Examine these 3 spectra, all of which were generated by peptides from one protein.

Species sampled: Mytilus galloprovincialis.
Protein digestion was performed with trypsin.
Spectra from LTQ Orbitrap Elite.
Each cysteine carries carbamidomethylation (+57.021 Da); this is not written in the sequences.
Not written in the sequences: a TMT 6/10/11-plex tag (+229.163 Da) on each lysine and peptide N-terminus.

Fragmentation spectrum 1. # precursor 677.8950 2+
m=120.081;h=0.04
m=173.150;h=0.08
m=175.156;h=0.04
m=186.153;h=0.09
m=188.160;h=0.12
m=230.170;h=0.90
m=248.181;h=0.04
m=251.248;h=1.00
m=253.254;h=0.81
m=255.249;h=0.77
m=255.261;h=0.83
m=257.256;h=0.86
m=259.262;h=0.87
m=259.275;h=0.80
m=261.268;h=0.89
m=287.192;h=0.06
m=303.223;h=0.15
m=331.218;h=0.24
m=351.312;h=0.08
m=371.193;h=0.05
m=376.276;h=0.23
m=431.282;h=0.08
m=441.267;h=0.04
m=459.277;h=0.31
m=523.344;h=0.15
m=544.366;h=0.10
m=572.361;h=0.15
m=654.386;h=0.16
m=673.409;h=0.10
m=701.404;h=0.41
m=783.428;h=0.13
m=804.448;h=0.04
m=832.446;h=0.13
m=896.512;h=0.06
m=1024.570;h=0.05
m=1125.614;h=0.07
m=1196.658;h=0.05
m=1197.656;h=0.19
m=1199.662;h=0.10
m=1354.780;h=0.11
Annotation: y1 +K = 376.276; y2 +F = 523.344; y3 +M = 654.386; y4 +E = 783.428; y5 +L = 896.512; y6 +Q = 1024.570; b1 +T = 331.218; b2 +Q = 459.277; b3 +L = 572.361; b4 +E = 701.404; b5 +M = 832.446; b2-H2O = 441.267; a1 = 303.223; a2 = 431.282; a3 = 544.366; a4 = 673.409; a5 = 804.448; parent = 1354.780; internal-QLE = 371.193; immonium F = 120.081; tag ion = 230.170
Proposed sequence: TQLEMFK
How sure: 0.99

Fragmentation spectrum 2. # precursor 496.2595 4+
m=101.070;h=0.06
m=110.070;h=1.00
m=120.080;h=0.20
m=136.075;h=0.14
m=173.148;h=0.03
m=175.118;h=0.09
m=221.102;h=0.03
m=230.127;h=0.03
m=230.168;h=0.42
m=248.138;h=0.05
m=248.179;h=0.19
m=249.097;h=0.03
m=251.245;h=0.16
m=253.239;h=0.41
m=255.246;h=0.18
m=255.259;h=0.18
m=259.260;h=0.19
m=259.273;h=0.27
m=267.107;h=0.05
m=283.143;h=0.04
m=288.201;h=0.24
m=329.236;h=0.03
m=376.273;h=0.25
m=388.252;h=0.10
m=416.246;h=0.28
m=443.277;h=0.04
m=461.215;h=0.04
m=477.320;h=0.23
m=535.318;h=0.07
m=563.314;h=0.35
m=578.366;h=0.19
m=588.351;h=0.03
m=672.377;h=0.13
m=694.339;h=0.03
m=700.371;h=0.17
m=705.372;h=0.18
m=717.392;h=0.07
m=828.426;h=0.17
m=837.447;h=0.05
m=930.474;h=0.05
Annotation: y1 +K = 376.273; y2 +T = 477.320; y3 +T = 578.366; b1 +W = 416.246; b2 +F = 563.314; b3 +H = 700.371; b4 +Q = 828.426; a1 = 388.252; a2 = 535.318; a3 = 672.377; internal-EH-H2O = 249.097; internal-EH = 267.107; immonium Q = 101.070; immonium H = 110.070; immonium F = 120.080; immonium Y = 136.075; tag ion = 230.168
Proposed sequence: WFHQFYEHTTK
How sure: 0.99

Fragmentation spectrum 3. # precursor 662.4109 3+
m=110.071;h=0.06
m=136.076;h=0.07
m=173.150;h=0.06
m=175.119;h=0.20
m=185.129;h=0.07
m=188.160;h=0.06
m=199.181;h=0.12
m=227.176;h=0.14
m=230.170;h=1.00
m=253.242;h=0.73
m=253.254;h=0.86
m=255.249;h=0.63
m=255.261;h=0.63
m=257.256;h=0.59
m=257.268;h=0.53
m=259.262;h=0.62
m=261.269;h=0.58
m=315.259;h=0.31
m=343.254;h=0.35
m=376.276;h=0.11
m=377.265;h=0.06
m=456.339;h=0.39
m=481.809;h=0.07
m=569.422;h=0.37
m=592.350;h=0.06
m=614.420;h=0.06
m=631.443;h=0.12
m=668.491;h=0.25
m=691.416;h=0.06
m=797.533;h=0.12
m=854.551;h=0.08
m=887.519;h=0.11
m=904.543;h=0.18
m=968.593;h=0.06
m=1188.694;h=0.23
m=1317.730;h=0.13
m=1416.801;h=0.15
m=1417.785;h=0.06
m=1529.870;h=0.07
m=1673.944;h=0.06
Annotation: y1 +R = 175.119; y3 +KV = 631.443; y6 +GTD = 904.543; y9 +GNI = 1188.694; y10 +E = 1317.730; y11 +V = 1416.801; y12 +I = 1529.870; b1 +I = 343.254; b2 +I = 456.339; b3 +I = 569.422; b4 +V = 668.491; b5 +E = 797.533; b6 +G = 854.551; b7 +N = 968.593; y3-NH3 = 614.420; y6-NH3 = 887.519; a1 = 315.259; tag ion = 230.170
Proposed sequence: IIIVEGNIGTDKVR
How sure: 0.99

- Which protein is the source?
  NADH dehydrogenase (Ubiquinone) 1 alpha subcomplex subunit 10 (MGAL_10B001464, A0A8B6EMD6).

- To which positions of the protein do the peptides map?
  WFHQFYEHTTK (64-74), IIIVEGNIGTDKVR (82-95), TQLEMFK (159-165).

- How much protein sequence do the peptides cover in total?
  Residues covered: 32; residues in the protein: 408; coverage: 8%.